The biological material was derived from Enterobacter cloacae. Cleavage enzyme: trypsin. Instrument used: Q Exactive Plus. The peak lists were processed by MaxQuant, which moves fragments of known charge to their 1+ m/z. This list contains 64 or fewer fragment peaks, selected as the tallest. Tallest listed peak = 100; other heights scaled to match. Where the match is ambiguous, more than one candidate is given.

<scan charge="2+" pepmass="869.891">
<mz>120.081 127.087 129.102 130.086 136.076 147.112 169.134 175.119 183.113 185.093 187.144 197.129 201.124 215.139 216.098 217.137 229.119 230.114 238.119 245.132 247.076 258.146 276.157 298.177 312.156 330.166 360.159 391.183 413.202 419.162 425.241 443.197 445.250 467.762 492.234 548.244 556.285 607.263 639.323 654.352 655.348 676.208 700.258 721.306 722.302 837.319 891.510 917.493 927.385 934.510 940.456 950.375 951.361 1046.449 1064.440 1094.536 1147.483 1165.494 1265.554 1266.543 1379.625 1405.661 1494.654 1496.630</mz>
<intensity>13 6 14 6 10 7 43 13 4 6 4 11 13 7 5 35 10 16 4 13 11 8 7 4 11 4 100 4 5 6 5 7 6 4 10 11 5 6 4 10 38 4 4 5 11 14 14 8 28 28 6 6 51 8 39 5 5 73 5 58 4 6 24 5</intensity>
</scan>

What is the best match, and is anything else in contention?
LMDLTTLNDDDTN(+0.98)EK (confidence 99%)

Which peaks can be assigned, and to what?
* 129.102 = y1-H2O
* 130.086 = y1-NH3
* 147.112 = y1
* 187.144 = int LT-CO
* 197.129 = int LT-H2O
* 201.124 = int DL-CO
* 215.139 = int LT
* 217.137 = a2
* 229.119 = int DL
* 245.132 = b2
* 247.076 = int MD
* 258.146 = y2-H2O
* 276.157 = y2
* 312.156 = int DLT-H2O
* 330.166 = int DLT
* 360.159 = b3
* 391.183 = y3
* 419.162 = y7^2+
* 492.234 = y4
* 556.285 = b5-H2O
* 607.263 = y5
* 837.319 = y7
* 951.361 = y8
* 1064.440 = y9
* 1147.483 = y10-H2O
* 1165.494 = y10
* 1266.543 = y11
* 1379.625 = y12
* 1494.654 = y13

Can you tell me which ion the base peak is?
The ion at m/z 360.159 is b3, corresponding to the first 3 residues (LMD), charge 1+.